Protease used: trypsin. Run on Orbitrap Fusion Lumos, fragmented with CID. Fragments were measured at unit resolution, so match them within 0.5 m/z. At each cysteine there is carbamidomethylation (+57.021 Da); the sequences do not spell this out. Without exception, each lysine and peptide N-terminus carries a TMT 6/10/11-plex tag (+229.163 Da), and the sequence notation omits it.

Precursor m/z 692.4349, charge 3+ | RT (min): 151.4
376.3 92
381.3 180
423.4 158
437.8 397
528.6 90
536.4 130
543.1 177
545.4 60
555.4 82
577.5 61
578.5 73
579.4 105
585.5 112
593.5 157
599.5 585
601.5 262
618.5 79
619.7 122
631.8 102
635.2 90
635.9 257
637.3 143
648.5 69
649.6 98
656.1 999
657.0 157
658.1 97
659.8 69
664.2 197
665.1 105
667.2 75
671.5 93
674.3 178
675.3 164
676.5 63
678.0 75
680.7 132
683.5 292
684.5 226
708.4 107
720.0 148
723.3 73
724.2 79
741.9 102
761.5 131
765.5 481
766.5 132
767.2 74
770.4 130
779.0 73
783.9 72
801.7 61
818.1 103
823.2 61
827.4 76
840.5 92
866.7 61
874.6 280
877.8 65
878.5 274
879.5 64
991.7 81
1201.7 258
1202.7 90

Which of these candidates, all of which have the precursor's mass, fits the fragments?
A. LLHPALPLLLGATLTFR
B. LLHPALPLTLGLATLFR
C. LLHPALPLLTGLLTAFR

Answer A: LLHPALPLLLGATLTFR.

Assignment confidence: 99%
What each peak is: y3 = 423.4; y4 = 536.4; y5 = 637.3; y6 = 708.4; y7 = 765.5; y8 = 878.5; y9 = 991.7; y11 = 1201.7; y11++ = 601.5; y14++ = 741.9; y16+++ = 578.5; b3 = 593.5; b5 = 761.5; b5++ = 381.3; b6 = 874.6; b6++ = 437.8; b8++ = 543.1; b9++ = 599.5; b10++ = 656.1; b12++ = 720.0; b13++ = 770.4; b15++ = 877.8; y15-H2O++ = 801.7; b14-H2O++ = 818.1; y7 13C = 766.5; y8 13C = 879.5; y11 13C = 1202.7